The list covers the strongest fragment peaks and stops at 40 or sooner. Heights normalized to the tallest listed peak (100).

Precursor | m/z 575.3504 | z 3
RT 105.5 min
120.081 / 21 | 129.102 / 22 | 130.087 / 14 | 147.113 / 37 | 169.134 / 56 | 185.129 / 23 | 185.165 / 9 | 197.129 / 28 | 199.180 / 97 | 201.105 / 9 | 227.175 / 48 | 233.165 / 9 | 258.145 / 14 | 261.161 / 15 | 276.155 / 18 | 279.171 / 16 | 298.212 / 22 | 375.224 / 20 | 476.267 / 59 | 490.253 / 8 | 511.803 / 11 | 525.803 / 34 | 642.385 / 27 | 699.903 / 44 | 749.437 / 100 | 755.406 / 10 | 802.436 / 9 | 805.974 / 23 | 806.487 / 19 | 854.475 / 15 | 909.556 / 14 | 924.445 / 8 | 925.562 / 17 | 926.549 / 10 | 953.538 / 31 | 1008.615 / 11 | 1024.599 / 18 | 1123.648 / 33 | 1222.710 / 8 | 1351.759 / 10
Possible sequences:
1. LLVDAILRQLVDVEK | 99%
Calculated mass: 1723.0244 Da | Precursor error: +2.9 ppm | Bond coverage: 8 of 14 | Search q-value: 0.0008 | Protein's organism: Mus musculus | Neutral mass: 1723.029 Da | Stretches of unproven order: A5-V11
Interpreted peaks: 147.113 (y1), 276.155 (y2), 375.224 (y3), 490.253 (y4), 642.385 (y11²⁺), 699.903 (y12²⁺), 749.437 (y13²⁺), 805.974 (y14²⁺), 227.175 (b2), 129.102 (y1-H2O), 130.087 (y1-NH3), 258.145 (y2-H2O), 199.180 (a2), 185.129 (int AI), 298.212 (int AIL)

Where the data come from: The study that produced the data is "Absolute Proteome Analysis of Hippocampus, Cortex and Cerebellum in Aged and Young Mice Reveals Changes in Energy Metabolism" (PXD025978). The sample material stems from Mus musculus. The sample: strain: C57BL/10J; extract: SDS lysate, MED FASP LysC and trypsin digest. Digestion of the proteins employed trypsin. Spectra from Q Exactive HF, fragmentation method HCD.